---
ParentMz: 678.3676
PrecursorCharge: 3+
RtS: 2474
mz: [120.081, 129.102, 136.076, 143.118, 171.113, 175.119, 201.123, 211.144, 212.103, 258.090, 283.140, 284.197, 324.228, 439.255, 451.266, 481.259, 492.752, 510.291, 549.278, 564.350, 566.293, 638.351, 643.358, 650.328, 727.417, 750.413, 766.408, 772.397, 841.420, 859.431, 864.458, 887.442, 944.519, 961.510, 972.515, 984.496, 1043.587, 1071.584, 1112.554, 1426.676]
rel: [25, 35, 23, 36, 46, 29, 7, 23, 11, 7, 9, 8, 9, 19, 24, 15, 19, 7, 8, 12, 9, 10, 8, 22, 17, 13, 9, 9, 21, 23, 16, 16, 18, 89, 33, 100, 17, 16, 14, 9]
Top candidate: AVLPLLDAQQPC(cam)YLLYR
Match confidence: 99%
Modified residues: carbamidomethylation on C12
Chemical formula: C94H149N23O25S
Monoisotopic mass: 2032.0816 Da
Backbone bonds with an ion: 10 of 16
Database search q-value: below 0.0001
Protein's organism: Homo sapiens
Neutral mass: 2032.081 Da
Peak identities: {"984.496": "y7", "171.113": "b2", "143.118": "a2", "972.515": "y16-H2O^2", "175.119": "y1", "451.266": "y3", "211.144": "LP internal", "136.076": "immonium Y", "492.752": "y7^2", "439.255": "PLLD internal", "727.417": "y5", "887.442": "y6", "1112.554": "y8", "564.350": "y4", "638.351": "PLLDAQ internal", "324.228": "LPL internal", "1426.676": "y11", "284.197": "b3", "258.090": "PC(cam) internal", "510.291": "PLLDA internal"}
Another precursor seems to contribute: RFPELESLVPNALDYIR (3+, m/z 678.03): y4 566.293, b5 643.358, y6 750.413, b6 772.397, b7 859.431, y7 864.458, y8 961.510, b9 1071.584

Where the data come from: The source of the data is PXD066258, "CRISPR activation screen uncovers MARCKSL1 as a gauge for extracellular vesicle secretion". The sample comes from Homo sapiens. TurboID streptavidin pull-down gel bands; reduction, alkylation, in-gel trypsin digestion. The proteins were cleaved with trypsin. Fragmentation by HCD.